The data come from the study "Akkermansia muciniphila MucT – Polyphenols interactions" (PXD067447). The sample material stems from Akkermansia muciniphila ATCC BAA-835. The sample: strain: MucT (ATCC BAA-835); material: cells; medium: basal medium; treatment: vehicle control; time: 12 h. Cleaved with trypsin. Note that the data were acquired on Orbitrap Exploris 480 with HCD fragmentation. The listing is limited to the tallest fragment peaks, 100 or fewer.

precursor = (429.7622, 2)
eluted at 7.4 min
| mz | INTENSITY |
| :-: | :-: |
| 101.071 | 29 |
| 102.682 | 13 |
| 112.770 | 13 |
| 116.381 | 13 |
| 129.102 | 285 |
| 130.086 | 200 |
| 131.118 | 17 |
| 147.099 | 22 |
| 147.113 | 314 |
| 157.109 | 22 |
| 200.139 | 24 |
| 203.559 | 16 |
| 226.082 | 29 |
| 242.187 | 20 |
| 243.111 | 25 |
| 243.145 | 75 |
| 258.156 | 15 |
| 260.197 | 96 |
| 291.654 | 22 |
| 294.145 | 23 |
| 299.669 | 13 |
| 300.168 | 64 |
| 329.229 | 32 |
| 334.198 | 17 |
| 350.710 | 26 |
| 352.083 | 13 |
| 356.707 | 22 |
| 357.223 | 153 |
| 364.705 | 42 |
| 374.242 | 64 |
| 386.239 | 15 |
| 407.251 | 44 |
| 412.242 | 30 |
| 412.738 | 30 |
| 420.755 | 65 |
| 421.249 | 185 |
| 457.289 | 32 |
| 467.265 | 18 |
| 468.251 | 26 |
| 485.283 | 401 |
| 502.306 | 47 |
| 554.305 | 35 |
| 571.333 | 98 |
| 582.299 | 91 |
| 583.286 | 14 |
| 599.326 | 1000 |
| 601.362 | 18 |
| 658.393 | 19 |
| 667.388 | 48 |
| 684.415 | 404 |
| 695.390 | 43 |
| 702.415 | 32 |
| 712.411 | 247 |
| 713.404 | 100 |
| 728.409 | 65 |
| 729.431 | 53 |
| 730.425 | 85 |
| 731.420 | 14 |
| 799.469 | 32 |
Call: RTVQNLK [99%]
Intensity explained: 81%
Cleavages seen: 6 of 6
Protein: Large ribosomal subunit protein uL3 (rplC, B2UMU0)
Protein's organism: Akkermansia muciniphila
Precursor neutral mass: 857.510 Da
Residues whose order the peaks leave open: none
Fragment matches: 101.071 = immonium Q; 129.102 = y1-H2O; 130.086 = y1-NH3; 147.113 = y1; 242.187 = y2-H2O; 243.111 = QN internal; 243.145 = b4 2+; 258.156 = b2; 260.197 = y2; 291.654 = b5-NH3 2+; 300.168 = b5 2+; 329.229 = a3; 356.707 = b6 2+; 357.223 = b3; 374.242 = y3; 420.755 = parent-H2O 2+; 421.249 = parent-NH3 2+; 457.289 = a4; 468.251 = b4-NH3; 485.283 = b4; 571.333 = a5; 582.299 = b5-NH3; 599.326 = b5; 601.362 = y5; 684.415 = a6; 695.390 = b6-NH3; 702.415 = y6; 712.411 = b6